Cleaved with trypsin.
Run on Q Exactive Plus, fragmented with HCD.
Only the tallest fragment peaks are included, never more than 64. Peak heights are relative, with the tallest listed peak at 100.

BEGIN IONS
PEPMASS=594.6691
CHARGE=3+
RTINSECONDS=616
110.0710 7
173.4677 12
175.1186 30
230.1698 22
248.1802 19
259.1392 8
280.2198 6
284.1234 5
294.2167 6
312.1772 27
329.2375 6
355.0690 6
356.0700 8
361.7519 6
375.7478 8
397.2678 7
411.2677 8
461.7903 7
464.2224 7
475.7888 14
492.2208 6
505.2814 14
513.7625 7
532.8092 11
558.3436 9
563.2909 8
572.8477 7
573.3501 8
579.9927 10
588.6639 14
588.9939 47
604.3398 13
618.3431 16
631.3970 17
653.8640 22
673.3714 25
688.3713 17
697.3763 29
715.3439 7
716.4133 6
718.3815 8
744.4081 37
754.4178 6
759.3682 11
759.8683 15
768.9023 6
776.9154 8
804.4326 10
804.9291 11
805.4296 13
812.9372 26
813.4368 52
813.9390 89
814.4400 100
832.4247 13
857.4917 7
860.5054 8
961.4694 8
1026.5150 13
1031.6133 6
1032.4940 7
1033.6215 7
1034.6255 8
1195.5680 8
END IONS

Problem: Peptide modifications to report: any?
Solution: Yes. On the peptide: a TMT 6/10/11-plex tag on the N-terminus and a TMT 6/10/11-plex tag on K1.

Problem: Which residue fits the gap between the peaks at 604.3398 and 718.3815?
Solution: Gap of 114.0417 observed, consistent with residue mass 114.0429 for asparagine (N).

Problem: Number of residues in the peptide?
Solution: 12 residues in total.

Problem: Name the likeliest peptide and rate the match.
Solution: [TMT6plex]-K[TMT6plex]YAENNGASITR, 0.99

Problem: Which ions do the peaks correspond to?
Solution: 588.9939 -> parent-NH3(3+); 175.1186 -> y1; 697.3763 -> b9(2+); 230.1698 -> cleaved tag; 653.8640 -> b8(2+); 688.3713 -> b9-H2O(2+); 618.3431 -> b7(2+); 475.7888 -> b4(2+); 588.6639 -> parent-H2O(3+); 832.4247 -> y8; 604.3398 -> y6; 532.8092 -> b5(2+); 1195.5680 -> y11; 375.7478 -> b2(2+); 411.2677 -> b3(2+); 259.1392 -> y2-NH3; 961.4694 -> y9; 718.3815 -> y7; 294.2167 -> b1(2+)

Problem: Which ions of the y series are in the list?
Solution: y1, y6, y7, y8, y9 and y11.

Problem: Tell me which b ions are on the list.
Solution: b1, b2, b3, b4, b5, b7, b8 and b9.

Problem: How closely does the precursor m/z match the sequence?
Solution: That is an error of +1.0 ppm, since the calculated m/z is 594.6685.